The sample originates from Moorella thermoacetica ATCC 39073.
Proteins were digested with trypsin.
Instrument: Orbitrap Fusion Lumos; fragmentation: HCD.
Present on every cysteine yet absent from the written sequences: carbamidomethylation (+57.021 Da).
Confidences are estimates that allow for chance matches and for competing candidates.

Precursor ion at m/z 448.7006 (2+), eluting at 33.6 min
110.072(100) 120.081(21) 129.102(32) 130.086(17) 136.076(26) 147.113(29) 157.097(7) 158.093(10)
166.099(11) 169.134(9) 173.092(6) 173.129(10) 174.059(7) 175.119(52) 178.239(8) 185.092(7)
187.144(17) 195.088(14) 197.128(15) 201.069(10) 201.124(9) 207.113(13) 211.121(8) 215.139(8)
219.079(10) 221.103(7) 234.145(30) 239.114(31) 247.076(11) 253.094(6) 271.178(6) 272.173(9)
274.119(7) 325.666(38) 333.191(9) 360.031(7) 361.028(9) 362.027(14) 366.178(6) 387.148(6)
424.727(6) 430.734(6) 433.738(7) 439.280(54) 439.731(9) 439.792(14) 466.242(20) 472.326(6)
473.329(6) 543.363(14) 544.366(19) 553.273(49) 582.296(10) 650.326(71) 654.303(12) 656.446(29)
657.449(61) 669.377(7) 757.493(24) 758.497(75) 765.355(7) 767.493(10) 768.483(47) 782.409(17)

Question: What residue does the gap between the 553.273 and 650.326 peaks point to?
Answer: The separation is 97.053, consistent with proline (P) at residue mass 97.053.

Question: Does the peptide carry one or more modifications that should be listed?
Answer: No.

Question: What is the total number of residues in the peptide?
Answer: Length: 8 residues.

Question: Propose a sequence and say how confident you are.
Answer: MDPSSFGR (confidence 99%)

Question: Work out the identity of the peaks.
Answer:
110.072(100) [?] 120.081(21) [Imm-F] 129.102(32) [?] 130.086(17) [?] 136.076(26) [?] 147.113(29) [?] 157.097(7) [?] 158.093(10) [y1-NH3]
166.099(11) [?] 169.134(9) [?] 173.092(6) [?] 173.129(10) [?] 174.059(7) [?] 175.119(52) [y1] 178.239(8) [?] 185.092(7) [?]
187.144(17) [?] 195.088(14) [?] 197.128(15) [?] 201.069(10) [?] 201.124(9) [?] 207.113(13) [?] 211.121(8) [?] 215.139(8) [?]
219.079(10) [a2] 221.103(7) [?] 234.145(30) [?] 239.114(31) [?] 247.076(11) [b2] 253.094(6) [?] 271.178(6) [?] 272.173(9) [?]
274.119(7) [?] 325.666(38) [y6^2+] 333.191(9) [?] 360.031(7) [?] 361.028(9) [?] 362.027(14) [?] 366.178(6) [?] 387.148(6) [?]
424.727(6) [?] 430.734(6) [?] 433.738(7) [?] 439.280(54) [?] 439.731(9) [?] 439.792(14) [?] 466.242(20) [y4] 472.326(6) [?]
473.329(6) [?] 543.363(14) [?] 544.366(19) [?] 553.273(49) [y5] 582.296(10) [?] 650.326(71) [y6] 654.303(12) [?] 656.446(29) [?]
657.449(61) [?] 669.377(7) [?] 757.493(24) [?] 758.497(75) [?] 765.355(7) [y7] 767.493(10) [?] 768.483(47) [?] 782.409(17) [?]
Probable co-eluting peptide: HTLAALLR (2+), giving 239.114 (b2); 472.326 (y4); 543.363 (y5); 656.446 (y6); 757.493 (y7)